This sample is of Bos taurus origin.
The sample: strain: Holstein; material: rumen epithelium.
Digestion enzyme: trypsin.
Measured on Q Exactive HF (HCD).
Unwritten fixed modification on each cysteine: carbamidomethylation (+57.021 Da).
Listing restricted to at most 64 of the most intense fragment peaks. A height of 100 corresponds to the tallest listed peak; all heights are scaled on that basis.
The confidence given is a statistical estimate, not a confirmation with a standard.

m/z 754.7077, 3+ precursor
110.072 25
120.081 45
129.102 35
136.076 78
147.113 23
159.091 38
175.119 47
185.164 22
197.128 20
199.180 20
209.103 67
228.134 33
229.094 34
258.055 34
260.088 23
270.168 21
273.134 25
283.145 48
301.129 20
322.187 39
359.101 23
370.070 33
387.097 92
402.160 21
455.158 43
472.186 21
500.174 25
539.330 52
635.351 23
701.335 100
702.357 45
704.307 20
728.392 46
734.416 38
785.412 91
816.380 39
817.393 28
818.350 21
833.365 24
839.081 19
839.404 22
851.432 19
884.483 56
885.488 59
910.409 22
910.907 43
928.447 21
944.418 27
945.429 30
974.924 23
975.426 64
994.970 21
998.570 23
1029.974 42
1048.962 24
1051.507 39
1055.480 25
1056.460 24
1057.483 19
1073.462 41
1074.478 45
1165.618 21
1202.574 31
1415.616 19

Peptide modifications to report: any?
The answer is no.

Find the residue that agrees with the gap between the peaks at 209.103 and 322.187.
The gap is 113.084, which matches leucine or isoleucine (L/I), residue mass 113.084.

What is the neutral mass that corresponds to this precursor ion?
2261.101 Da = 3 × (m/z − 1.00728).

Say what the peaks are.
110.072  Imm-H
136.076  Imm-Y
175.119  y1
209.103  b2
322.187  b3
635.351  b6
701.335  y5
734.416  b7
944.418  y7
945.429  y7 iso1
1073.462  y8
1415.616  y11

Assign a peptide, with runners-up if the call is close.
AHLLAEVIDNLEQDPEHYR (very strong, 99%)

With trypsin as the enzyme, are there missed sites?
Zero.